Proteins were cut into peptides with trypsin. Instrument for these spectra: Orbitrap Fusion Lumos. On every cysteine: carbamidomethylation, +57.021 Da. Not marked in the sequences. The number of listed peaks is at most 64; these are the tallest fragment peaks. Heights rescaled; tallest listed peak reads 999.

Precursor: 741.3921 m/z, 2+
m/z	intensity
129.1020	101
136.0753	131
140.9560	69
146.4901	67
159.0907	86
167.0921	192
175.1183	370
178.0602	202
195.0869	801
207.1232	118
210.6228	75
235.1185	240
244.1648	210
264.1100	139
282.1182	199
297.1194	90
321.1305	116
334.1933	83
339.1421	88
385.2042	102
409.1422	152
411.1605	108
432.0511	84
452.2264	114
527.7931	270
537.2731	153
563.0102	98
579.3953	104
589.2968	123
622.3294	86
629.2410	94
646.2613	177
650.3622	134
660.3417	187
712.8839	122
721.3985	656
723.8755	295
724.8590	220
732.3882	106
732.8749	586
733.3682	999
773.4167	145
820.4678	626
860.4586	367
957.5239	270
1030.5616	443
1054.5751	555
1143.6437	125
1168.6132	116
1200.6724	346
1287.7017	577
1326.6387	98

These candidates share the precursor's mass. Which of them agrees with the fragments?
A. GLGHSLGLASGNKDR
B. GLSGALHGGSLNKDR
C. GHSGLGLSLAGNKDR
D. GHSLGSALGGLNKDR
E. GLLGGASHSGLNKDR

Choice C, GHSGLGLSLAGNKDR.

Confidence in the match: 0.99
Annotation: {"a2": 167.09, "y1": 175.12, "b2": 195.09, "b3-H2O": 264.11, "b3": 282.12, "b4-H2O": 321.13, "b4": 339.14, "b5": 452.23, "y5": 589.30, "b7": 622.33, "y6": 660.34, "y14 2+": 712.88, "parent-H2O 2+": 732.39, "parent-NH3 2+": 732.87, "y7": 773.42, "y8": 860.46, "y10": 1030.56, "y11": 1143.64, "y12": 1200.67, "y13": 1287.70}
Probable second peptide in the scan: QADNPHVALYQAR, charge 2, m/z 741.87; its peaks: y4 537.27, y5 650.36, y6 721.40, y7 820.47, y8 957.52, y9 1054.58, y10 1168.61